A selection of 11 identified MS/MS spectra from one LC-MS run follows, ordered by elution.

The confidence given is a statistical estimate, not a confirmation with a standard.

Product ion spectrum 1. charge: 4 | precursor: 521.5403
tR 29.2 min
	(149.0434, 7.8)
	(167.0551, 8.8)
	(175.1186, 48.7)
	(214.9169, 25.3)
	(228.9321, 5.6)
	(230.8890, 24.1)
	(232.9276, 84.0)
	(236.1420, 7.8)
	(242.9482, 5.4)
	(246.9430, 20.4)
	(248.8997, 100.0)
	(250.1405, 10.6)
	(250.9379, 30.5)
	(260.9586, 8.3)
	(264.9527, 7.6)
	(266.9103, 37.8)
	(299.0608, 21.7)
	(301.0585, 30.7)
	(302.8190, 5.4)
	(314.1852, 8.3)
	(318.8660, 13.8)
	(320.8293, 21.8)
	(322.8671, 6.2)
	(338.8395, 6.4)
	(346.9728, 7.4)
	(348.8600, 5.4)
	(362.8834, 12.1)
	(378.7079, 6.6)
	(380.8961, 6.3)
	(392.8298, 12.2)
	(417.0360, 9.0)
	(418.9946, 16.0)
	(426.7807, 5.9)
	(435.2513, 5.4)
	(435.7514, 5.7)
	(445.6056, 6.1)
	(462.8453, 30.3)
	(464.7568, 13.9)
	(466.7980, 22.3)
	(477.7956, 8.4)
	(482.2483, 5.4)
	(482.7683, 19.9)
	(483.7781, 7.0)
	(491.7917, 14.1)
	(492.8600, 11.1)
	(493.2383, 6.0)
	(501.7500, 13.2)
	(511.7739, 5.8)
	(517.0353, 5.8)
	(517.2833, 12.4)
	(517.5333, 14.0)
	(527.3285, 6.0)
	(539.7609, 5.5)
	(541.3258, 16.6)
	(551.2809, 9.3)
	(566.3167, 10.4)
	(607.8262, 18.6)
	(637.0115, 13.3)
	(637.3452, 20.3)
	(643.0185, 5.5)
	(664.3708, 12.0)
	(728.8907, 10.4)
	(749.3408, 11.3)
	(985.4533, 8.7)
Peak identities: y1 (175.12); y7 (749.34); y9++ (501.75); y10++ (551.28); y11++ (607.83); y12++ (664.37); y13++ (728.89); y17+++ (643.02); b4++ (250.14); b5++ (314.19); b6++ (378.71); b7++ (435.25); b8++ (491.79); b9++ (541.33); b11+++ (445.61); b15+++ (566.32); b17+++ (637.01); y9-NH3++ (493.24); b4-NH3 (482.25); precursor-H2O++++ (517.04); precursor-NH3++++ (517.28); b7++ isotope (435.75); precursor-NH3++++ isotope (517.53); b17+++ isotope (637.35)
Candidates, best first:
1) RRGEKELLVPRSSTSPDR | confident, 99%
Modifications: none
Taxon: Homo sapiens
Measured neutral mass: 2082.132 Da

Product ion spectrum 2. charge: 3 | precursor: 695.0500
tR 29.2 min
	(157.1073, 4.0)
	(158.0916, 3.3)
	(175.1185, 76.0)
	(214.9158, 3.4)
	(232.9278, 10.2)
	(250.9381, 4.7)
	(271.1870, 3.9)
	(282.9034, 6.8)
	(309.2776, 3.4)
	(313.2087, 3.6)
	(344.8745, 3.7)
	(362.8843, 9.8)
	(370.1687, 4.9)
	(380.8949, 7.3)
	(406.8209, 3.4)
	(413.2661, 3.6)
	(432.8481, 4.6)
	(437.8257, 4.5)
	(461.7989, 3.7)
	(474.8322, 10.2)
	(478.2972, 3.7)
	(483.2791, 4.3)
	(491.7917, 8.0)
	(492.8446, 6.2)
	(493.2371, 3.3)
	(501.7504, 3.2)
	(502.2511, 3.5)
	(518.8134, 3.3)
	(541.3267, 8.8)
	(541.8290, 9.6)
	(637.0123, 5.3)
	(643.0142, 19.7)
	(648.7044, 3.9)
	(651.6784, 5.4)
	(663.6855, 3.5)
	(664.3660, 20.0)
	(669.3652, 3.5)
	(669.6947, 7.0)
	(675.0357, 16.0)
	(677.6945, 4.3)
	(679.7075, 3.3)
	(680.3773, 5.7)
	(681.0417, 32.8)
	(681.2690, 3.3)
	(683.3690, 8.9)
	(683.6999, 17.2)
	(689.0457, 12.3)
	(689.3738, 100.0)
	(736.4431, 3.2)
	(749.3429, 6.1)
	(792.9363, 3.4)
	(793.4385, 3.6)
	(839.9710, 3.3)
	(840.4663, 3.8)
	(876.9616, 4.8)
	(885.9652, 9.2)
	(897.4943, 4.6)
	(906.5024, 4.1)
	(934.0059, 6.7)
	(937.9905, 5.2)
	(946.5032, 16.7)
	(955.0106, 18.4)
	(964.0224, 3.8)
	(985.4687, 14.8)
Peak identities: y1 (175.12); y7 (749.34); y9++ (501.75); y12++ (664.37); y14++ (792.94); y16++ (885.97); y17++ (964.02); y17+++ (643.01); b2 (313.21); b2++ (157.11); b8++ (491.79); b9++ (541.33); b16++ (897.49); b17++ (955.01); y1-NH3 (158.09); y3-NH3 (370.17); y9-NH3 (985.47); y9-NH3++ (493.24); y16-H2O++ (876.96); b8-NH3++ (483.28); b15-H2O++ (839.97); b15-NH3++ (840.47); b17-NH3++ (946.50); precursor-H2O+++ (689.05); precursor-NH3+++ (689.37); y9++ isotope (502.25); b9++ isotope (541.83); y14++ isotope (793.44)
Candidates, best first:
1) RRGEKELLVPRSSTSPDR | confident, 99%
Modifications: none
Taxon: Homo sapiens
Measured neutral mass: 2082.128 Da

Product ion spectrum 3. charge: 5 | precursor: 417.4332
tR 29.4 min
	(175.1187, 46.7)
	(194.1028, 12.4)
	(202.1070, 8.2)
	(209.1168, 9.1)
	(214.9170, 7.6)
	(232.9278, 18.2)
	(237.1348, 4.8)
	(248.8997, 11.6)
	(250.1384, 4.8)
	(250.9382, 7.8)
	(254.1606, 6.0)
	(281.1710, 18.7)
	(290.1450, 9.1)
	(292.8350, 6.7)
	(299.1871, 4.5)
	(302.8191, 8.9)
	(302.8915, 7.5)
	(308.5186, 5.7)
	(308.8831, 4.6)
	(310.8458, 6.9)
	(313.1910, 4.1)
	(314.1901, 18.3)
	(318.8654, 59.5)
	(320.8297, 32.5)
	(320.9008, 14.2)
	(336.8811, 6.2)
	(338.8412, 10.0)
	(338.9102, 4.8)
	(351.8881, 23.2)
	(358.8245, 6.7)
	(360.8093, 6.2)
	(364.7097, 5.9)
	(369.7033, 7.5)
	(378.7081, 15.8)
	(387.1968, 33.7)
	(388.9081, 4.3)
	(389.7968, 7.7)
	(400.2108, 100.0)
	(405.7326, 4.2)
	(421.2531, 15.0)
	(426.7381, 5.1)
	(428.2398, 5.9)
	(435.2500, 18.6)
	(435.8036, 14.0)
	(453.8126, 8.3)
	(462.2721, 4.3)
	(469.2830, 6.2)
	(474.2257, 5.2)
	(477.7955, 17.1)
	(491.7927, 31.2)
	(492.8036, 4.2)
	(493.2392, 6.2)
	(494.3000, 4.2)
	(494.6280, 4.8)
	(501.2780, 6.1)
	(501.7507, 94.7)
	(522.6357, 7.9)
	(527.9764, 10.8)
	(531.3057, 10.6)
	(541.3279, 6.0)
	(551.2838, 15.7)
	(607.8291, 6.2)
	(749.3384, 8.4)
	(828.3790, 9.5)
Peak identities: y1 (175.12); y2 (290.15); y3 (387.20); y3++ (194.10); y4 (474.23); y7 (749.34); y9++ (501.75); y10++ (551.28); y11++ (607.83); b4++ (250.14); b5++ (314.19); b6++ (378.71); b7++ (435.25); b8++ (491.79); b9++ (541.33); y9-NH3++ (493.24); b6-H2O++ (369.70); b7-NH3++ (426.74)
Candidates, best first:
1) RRGEKELLVPRSSTSPDR | confident, 99%
Modifications: none
Taxon: Homo sapiens
Measured neutral mass: 2082.130 Da

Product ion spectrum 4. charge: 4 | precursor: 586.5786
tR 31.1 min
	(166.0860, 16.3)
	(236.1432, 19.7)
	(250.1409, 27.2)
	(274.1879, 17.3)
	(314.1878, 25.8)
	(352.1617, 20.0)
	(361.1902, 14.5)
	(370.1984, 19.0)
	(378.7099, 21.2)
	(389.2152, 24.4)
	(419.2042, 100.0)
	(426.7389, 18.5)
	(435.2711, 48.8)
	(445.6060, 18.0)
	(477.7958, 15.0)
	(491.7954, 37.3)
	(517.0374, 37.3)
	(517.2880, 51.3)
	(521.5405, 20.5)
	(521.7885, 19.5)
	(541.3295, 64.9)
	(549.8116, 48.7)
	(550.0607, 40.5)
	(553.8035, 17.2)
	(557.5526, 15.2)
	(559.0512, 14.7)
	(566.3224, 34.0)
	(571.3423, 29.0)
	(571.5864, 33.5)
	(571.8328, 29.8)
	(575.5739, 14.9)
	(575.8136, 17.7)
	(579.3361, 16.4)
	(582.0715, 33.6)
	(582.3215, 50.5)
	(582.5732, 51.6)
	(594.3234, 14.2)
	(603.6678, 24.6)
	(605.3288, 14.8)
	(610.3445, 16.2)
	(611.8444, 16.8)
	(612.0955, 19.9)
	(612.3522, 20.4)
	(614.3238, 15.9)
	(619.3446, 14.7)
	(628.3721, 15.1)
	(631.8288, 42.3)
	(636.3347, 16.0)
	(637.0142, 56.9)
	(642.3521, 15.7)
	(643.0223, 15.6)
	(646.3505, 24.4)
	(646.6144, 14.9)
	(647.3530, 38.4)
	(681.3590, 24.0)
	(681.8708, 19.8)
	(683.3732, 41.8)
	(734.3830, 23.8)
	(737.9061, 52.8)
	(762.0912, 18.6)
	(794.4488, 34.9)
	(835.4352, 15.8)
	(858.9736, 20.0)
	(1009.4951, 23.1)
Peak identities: y1 (166.09); y3 (435.27); y5 (647.35); y6 (734.38); y7 (835.44); y9 (1009.50); y11++ (631.83); y12++ (681.36); y13++ (737.91); y14++ (794.45); y15++ (858.97); b4++ (250.14); b5++ (314.19); b6++ (378.71); b8++ (491.80); b9++ (541.33); b11+++ (445.61); b15+++ (566.32); b17+++ (637.01); b5-NH3 (610.34); b6-NH3++ (370.20); b7-NH3++ (426.74); precursor-H2O++++ (582.07); precursor-NH3++++ (582.32); precursor-NH3++++ isotope (582.57)
Candidates, best first:
1) RRGEKELLVPRSSTSPDRIF | confident, 99%
Modifications: none
Taxon: Homo sapiens
Measured neutral mass: 2342.285 Da

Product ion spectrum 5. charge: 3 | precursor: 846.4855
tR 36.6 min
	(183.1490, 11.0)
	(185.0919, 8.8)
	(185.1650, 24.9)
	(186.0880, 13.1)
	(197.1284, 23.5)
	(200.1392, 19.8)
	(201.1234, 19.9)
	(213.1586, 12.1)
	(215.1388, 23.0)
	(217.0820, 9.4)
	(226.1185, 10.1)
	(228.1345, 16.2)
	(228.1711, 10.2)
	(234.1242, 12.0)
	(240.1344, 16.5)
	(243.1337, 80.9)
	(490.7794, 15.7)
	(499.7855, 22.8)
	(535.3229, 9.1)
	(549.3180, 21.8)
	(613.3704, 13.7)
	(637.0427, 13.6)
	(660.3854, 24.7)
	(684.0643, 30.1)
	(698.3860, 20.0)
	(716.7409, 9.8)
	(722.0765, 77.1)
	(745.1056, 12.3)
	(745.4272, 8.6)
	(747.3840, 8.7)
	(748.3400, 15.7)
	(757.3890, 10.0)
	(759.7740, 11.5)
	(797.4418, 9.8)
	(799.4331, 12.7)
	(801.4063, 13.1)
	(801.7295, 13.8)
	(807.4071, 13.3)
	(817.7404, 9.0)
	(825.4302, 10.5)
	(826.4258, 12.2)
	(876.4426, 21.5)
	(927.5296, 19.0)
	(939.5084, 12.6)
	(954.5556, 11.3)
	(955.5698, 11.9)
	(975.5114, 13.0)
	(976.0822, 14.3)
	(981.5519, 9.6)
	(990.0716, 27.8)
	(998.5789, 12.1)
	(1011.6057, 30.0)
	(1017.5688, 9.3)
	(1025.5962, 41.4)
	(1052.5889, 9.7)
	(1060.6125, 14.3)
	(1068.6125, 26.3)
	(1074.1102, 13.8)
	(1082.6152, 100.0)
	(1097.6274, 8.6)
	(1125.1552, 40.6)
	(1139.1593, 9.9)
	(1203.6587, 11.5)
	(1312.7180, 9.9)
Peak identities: y13 (1312.72); b6 (698.39); b7 (799.43); b8 (927.53); b9 (998.58); b9++ (499.79); b10 (1097.63); b10++ (549.32); b11++ (613.37); b18++ (954.56); b19++ (990.07); b20++ (1025.60); b21++ (1082.62); b22++ (1139.16); y2-H2O (243.13); y16-NH3++ (797.44); b9-NH3 (981.55); b9-H2O++ (490.78); b21-NH3++ (1074.11); int(PGA) (226.12)
Candidates, best first:
1) LLREGETKAVKTVRTPGAAANLEL | confident, 99%
Modifications: none
Taxon: Homo sapiens
Measured neutral mass: 2536.435 Da

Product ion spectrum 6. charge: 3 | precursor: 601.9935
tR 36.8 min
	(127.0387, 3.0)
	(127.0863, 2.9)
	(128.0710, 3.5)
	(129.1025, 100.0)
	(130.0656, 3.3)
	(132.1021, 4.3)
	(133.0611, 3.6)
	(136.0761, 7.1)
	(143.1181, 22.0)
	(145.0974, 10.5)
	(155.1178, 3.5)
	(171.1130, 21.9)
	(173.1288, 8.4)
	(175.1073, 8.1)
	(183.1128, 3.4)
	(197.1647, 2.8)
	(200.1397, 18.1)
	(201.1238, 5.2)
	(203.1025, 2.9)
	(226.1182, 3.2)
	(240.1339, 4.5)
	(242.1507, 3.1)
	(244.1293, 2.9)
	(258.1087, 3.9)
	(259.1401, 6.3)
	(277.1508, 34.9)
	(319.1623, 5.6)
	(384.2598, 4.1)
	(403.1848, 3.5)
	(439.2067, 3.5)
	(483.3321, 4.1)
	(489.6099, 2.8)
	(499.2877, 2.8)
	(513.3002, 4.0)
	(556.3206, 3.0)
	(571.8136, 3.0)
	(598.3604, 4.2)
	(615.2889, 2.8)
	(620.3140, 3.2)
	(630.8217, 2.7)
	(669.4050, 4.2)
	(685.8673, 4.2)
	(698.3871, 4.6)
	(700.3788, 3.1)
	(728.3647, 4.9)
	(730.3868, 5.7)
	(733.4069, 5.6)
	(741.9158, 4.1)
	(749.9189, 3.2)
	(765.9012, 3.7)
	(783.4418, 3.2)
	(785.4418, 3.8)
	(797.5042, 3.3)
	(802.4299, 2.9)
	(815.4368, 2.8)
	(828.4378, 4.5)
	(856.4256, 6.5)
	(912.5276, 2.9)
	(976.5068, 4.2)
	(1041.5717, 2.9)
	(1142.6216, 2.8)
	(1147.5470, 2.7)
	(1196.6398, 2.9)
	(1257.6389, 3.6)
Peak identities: y2 (175.11); y6 (620.31); y7 (733.41); y9 (976.51); b2 (171.11); b3 (242.15); b5 (483.33); b6 (598.36); b8 (828.44); b14++ (741.92); b15++ (815.44); y6-CH4SO (556.32); y7-CH4SO (669.41); y8-CH4SO (797.50); y9-CH4SO (912.53); y10-CH4SO (1041.57); y11-CH4SO (1142.62); y12-CH4SO (1257.64); a2 (143.12); int(AAKL) (384.26)
Candidates, best first:
1) VAAKLDTEDKLRAAM(ox)VG | confident, 99%
Modifications: oxidation on M15
Taxon: Homo sapiens
Measured neutral mass: 1802.959 Da

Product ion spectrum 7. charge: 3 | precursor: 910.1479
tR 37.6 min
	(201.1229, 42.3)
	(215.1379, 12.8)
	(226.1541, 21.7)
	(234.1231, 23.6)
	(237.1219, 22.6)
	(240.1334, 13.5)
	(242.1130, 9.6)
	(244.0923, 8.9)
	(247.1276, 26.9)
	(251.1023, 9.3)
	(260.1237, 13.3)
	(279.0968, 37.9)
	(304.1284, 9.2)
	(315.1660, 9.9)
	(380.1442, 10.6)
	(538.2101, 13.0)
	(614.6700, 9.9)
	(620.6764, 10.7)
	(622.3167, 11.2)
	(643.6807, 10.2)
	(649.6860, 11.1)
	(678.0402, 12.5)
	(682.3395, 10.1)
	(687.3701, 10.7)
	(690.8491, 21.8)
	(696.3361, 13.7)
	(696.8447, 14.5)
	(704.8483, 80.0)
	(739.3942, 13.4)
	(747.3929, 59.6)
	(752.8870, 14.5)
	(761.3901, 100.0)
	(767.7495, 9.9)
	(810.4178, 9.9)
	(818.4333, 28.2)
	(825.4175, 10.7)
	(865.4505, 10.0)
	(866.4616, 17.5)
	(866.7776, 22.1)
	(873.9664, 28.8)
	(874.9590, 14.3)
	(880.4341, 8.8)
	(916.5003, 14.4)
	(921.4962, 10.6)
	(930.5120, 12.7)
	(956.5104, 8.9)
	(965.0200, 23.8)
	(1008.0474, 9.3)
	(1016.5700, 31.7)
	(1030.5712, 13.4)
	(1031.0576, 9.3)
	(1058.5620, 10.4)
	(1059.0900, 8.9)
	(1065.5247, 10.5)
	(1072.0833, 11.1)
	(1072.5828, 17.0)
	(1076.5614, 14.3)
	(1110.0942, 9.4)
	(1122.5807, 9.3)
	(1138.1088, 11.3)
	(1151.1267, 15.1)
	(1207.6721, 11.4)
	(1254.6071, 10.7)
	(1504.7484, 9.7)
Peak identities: y2 (247.13); y11 (1207.67); b12++ (704.85); b13++ (761.39); b15++ (873.97); b16++ (930.51); b18++ (1030.57); b11-NH3 (1254.61); b12-NH3++ (696.34); b13-NH3 (1504.75); b13-NH3++ (752.89); b15-NH3++ (865.45); b16-H2O++ (921.50); b17-H2O++ (965.02); b19-H2O++ (1072.08); b19-NH3++ (1072.58); b21-H2O++ (1151.13); a2 (215.14); int(TGT-H2O) (242.11); int(TGT) (260.12); int(TYD) (380.14)
Candidates, best first:
1) LENEDRRSASLHLPKLSITGTYDL | probable, 90%
Modifications: none
Taxon: Homo sapiens
Measured neutral mass: 2727.422 Da

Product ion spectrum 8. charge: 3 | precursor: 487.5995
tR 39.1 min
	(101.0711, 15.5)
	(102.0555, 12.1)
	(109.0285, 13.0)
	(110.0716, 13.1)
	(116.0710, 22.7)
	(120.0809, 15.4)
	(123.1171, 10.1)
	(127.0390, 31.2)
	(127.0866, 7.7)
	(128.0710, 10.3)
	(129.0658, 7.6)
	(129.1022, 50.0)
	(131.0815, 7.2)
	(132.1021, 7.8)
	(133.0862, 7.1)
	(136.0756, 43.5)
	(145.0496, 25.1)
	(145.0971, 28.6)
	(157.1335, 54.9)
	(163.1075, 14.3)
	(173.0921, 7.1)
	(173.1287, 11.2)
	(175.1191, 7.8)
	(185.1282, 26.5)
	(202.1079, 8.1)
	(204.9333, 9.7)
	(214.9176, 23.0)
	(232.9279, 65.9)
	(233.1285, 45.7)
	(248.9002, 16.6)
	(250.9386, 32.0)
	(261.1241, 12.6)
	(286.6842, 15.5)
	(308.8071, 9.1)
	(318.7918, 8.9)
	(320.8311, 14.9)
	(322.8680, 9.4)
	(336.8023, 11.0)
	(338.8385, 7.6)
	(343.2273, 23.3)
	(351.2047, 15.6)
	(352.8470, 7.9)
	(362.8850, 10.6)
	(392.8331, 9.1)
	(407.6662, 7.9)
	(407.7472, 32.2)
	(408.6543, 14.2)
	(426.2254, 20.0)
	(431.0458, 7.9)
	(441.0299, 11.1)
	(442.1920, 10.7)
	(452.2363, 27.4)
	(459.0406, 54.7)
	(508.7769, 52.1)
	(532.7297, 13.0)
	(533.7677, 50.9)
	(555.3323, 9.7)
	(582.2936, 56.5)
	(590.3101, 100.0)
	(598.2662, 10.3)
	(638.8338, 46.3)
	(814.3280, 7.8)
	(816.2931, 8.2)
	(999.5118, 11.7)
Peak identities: y1 (132.10); y4++ (286.68); y5++ (343.23); y6++ (407.75); y8++ (508.78); y9++ (590.31); y10++ (638.83); y10+++ (426.23); b2 (185.13); y4-NH3 (555.33); y8-NH3 (999.51); a2 (157.13); imm Q (101.07); imm E (102.06); imm Y (136.08)
Candidates, best first:
1) LAPYSDELRQRL | confident, 99%
Modifications: none
Taxon: Homo sapiens
Measured neutral mass: 1459.777 Da

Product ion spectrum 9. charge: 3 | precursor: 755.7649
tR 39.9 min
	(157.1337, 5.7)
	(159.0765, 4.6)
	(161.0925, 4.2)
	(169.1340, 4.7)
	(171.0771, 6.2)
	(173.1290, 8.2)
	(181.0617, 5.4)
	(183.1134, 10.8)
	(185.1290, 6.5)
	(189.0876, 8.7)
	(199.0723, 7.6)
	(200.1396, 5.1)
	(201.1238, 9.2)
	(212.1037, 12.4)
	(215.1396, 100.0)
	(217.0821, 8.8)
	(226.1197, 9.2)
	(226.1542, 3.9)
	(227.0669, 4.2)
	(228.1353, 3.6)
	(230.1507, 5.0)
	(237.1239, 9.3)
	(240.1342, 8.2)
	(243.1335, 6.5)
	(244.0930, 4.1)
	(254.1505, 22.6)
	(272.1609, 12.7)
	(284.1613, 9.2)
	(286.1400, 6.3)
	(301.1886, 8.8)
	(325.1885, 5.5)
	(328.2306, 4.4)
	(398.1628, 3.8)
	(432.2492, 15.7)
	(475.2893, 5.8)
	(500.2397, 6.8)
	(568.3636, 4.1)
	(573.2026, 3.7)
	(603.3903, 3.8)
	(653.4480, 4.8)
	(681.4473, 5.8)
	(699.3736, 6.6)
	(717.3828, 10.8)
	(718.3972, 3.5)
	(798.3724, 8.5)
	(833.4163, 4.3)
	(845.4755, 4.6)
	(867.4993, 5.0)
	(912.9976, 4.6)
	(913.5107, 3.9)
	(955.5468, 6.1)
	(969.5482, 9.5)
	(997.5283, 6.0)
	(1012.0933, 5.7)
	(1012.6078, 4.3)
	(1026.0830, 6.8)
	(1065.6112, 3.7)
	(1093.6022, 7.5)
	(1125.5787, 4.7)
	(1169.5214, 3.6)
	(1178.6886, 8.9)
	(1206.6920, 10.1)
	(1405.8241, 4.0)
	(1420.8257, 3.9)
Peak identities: y2 (215.14); y13 (1420.83); b2 (189.09); b7 (717.38); b8 (845.48); b17++ (913.00); b18++ (969.55); b19++ (1026.08); b2-H2O (171.08); b3-H2O (284.16); b5-H2O (500.24); b7-H2O (699.37); b20-H2O++ (1065.61); a2 (161.09)
Candidates, best first:
1) STLSEKAKPALEDLRQGLLPV | probable, 90%
Modifications: none
Taxon: Homo sapiens
Measured neutral mass: 2264.273 Da
Probably co-isolated: LSALEEYTKKLNT [z=2] - b2 (201.12); b3 (272.16); y4 (475.29); y7 (867.50); y9 (1125.58)

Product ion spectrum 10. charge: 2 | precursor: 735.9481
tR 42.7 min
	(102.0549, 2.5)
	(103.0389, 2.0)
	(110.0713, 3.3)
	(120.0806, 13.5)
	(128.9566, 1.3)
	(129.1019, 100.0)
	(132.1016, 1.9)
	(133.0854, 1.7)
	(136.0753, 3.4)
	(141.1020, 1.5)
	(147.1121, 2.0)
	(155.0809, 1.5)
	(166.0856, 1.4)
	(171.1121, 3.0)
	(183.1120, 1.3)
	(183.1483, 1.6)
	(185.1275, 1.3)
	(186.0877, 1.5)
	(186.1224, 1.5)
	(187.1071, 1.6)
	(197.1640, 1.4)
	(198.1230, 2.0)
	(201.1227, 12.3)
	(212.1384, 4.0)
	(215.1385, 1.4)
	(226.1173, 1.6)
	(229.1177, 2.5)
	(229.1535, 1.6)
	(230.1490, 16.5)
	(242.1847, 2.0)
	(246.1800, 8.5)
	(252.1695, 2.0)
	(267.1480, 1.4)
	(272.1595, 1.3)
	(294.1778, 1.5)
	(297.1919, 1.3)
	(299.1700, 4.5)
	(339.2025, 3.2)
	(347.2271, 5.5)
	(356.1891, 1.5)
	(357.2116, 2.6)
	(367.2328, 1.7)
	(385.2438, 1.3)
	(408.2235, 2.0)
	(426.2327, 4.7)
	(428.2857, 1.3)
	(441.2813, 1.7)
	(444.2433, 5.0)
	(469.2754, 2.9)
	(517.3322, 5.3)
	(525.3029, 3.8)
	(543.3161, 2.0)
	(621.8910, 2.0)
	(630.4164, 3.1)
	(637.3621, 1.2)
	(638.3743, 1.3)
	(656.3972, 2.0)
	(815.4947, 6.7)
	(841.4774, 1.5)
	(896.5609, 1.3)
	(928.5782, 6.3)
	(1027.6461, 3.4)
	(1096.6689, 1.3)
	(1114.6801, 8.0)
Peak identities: y2 (246.18); y3 (347.23); y5 (517.33); y6 (630.42); y8 (815.49); y9 (928.58); y10 (1027.65); y11 (1114.68); y12++ (621.89); b2 (229.12); b3 (357.21); b4 (444.24); b5 (543.32); b6 (656.40); b8 (841.48); y2-NH3 (229.15); y11-H2O (1096.67); b3-H2O (339.20); b4-H2O (426.23); b5-H2O (525.30); a2 (201.12); int(GIT) (272.16); int(LGQ) (299.17); int(GQLG) (356.19); int(LGIT) (385.24); int(LKSV) (428.29)
Candidates, best first:
1) DLKSVLGQLGITKV | confident, 99%
Modifications: none
Taxon: Homo sapiens
Measured neutral mass: 1469.882 Da

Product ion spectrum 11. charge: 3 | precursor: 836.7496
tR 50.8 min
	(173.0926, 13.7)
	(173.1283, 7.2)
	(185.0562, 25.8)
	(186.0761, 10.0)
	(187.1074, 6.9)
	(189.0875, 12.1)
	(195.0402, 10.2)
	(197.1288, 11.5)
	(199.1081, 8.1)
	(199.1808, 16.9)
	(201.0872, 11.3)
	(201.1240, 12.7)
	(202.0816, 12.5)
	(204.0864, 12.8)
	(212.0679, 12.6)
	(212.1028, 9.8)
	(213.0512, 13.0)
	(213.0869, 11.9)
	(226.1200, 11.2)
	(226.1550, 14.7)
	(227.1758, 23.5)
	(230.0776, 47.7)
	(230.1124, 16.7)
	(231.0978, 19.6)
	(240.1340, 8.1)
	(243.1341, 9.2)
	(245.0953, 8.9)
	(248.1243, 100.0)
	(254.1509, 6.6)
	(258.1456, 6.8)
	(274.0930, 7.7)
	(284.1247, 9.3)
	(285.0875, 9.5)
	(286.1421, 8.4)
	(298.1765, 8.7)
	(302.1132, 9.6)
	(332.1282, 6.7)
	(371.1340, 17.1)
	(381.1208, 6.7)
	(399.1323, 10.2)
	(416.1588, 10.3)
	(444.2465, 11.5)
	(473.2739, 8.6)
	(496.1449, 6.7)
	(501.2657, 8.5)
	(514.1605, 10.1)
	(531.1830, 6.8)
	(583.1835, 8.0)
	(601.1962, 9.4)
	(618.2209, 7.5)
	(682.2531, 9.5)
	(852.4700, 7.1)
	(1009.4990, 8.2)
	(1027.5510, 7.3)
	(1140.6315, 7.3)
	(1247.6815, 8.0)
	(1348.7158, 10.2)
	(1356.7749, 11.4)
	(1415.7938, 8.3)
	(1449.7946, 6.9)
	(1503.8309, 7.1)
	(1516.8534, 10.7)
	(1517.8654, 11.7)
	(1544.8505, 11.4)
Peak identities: y2 (248.12); y4 (444.25); y5 (501.27); y9 (1027.55); y10 (1140.63); b2 (230.08); b3 (416.16); b4 (531.18); b5 (618.22); y2-H2O (230.11); y2-NH3 (231.10); b2-H2O (212.07); b2-NH3 (213.05); b3-NH3 (399.13); b4-NH3 (514.16); b5-NH3 (601.20); a2 (202.08); int(GPV) (254.15); int(PVT) (298.18)
Candidates, best first:
1) DNWDSVTSTFSKLREQLGPVTQ | probable, 90%
Modifications: none
Taxon: Homo sapiens
Measured neutral mass: 2507.227 Da

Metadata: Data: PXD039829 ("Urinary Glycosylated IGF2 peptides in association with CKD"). Species sampled: Homo sapiens. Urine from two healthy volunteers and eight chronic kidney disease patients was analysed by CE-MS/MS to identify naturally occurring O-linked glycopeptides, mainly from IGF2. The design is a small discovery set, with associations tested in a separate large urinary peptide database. The peptides under study were measured in the absence of a protease digestion step.